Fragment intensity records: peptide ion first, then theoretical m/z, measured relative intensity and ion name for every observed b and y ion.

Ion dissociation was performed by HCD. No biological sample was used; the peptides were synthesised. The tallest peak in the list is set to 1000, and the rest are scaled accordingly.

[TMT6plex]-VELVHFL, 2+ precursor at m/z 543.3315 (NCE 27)
404.250 = 1000 (b5++) / 670.434 = 460 (b4) / 477.784 = 340 (b6++) / 279.170 = 140 (y2) / 416.229 = 120 (y3) / 807.493 = 110 (b5) /
571.365 = 90 (b3) / 458.281 = 30 (b2) / 329.239 = 10 (b1)

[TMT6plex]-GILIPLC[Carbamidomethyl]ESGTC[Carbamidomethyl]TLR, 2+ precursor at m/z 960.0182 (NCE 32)
1293.593 = 1000 (y11) / 626.444 = 950 (b4) / 513.360 = 820 (b3) / 400.276 = 330 (b2) / 1406.677 = 130 (y12) / 1519.761 = 120 (y13) /
287.192 = 110 (b1) / 175.119 = 100 (y1) / 794.383 = 100 (y7) / 1083.456 = 50 (y9) / 647.300 = 40 (y11++) / 836.581 = 40 (b6) /
923.425 = 30 (y8) / 1125.654 = 30 (b8) / 1196.540 = 30 (y10) / 288.203 = 20 (y2) / 707.350 = 20 (y6) / 996.611 = 20 (b7) /
1632.845 = 20 (y14) / 1744.917 = 20 (b14) / 389.251 = 10 (y3) / 549.281 = 10 (y4) / 1212.686 = 10 (b9) / 1370.755 = 10 (b11)

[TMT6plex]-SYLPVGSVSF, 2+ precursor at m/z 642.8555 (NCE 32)
593.350 = 1000 (b3) / 933.524 = 570 (b7) / 789.471 = 310 (b5) / 253.118 = 300 (y2) / 166.086 = 260 (y1) / 846.492 = 230 (b6) /
480.266 = 130 (b2) / 1032.593 = 110 (b8) / 690.402 = 40 (b4)

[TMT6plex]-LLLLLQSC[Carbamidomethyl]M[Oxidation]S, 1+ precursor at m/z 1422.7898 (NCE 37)
569.422 = 1000 (b3) / 682.506 = 770 (b4) / 456.338 = 710 (b2) / 343.254 = 430 (b1) / 795.591 = 310 (b5) / 923.649 = 160 (b6) /
1010.681 = 60 (b7) / 253.085 = 20 (y2) / 413.116 = 20 (y3)